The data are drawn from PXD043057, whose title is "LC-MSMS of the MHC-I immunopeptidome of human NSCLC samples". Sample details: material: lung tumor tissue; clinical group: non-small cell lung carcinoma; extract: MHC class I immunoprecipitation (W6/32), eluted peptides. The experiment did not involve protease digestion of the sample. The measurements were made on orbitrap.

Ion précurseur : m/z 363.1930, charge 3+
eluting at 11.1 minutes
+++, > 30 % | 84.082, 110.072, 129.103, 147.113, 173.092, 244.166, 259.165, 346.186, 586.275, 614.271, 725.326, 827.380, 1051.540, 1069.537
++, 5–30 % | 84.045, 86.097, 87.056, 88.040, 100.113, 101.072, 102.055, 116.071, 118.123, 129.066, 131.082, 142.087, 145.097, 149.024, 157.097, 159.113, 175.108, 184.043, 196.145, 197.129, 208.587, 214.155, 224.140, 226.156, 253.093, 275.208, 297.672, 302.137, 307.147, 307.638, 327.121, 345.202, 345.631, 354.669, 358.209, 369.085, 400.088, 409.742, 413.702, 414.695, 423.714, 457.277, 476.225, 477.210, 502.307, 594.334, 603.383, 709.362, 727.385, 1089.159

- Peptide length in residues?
  9 residues long.

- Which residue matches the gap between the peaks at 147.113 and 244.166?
  The difference is 97.053, which corresponds to proline (P), residue mass 97.053.

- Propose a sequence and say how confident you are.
  QIHDHVNPK [0.99]

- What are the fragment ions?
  {"84.045": "immonium Q-NH3", "84.082": "immonium K-NH3", "86.097": "immonium L/I", "87.056": "immonium N", "88.040": "immonium D", "101.072": "a1", "110.072": "immonium H", "129.103": "y1-H2O", "147.113": "y1", "214.155": "a2", "224.140": "b2-H2O", "226.156": "y2-H2O", "244.166": "y2", "297.672": "y5²⁺", "307.147": "b5-H2O²⁺", "307.638": "b5-NH3²⁺", "358.209": "y3", "413.702": "b7-H2O²⁺", "423.714": "y7²⁺", "457.277": "y4", "476.225": "b4-H2O", "477.210": "b4-NH3", "594.334": "y5", "614.271": "b5-NH3", "709.362": "y6", "827.380": "b7-NH3"}